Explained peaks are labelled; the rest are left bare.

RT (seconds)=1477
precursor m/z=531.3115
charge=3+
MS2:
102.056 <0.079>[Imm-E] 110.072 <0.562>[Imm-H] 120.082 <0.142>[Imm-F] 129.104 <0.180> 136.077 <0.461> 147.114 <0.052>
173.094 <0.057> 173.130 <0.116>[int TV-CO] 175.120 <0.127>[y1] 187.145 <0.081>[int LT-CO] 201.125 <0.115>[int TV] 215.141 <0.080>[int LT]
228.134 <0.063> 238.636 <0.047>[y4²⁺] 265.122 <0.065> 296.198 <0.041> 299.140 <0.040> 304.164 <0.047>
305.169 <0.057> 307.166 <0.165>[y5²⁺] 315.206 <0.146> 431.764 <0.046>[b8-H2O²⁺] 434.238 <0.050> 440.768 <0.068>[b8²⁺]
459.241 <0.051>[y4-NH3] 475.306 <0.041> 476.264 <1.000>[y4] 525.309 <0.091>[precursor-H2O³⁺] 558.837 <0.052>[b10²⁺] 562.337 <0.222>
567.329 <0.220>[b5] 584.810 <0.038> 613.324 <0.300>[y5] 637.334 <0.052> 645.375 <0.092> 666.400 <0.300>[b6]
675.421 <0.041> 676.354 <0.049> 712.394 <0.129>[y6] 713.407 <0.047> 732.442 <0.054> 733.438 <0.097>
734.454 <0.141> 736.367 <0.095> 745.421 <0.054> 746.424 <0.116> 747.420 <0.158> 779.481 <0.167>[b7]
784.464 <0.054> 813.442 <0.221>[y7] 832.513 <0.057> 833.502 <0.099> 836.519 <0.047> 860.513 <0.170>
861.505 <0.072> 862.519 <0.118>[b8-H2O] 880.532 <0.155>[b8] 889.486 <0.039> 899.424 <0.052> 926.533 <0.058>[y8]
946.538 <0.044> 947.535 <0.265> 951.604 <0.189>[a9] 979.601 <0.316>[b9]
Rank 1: ARLPEVLTVHPGFR 99%
Calculated mass: 1590.8994 Da | Bonds covered: 7 of 13 | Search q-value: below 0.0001 | From protein: Phosphate uptake regulator PhoU (C3Y92_08255, A0A4P6HJ59)

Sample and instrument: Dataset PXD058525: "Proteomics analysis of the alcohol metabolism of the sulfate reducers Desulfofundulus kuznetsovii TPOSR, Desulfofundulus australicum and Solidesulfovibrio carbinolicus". Recorded for this sample: material: cells; genotype: wild type; treatment: electron donor: ethanol; dose: 20 mM; medium: sulfate basal medium with cobalt and vitamin B12; time: mid-exponential phase. The proteins were cleaved with trypsin. MS/MS on Orbitrap Exploris 480, fragmentation by HCD.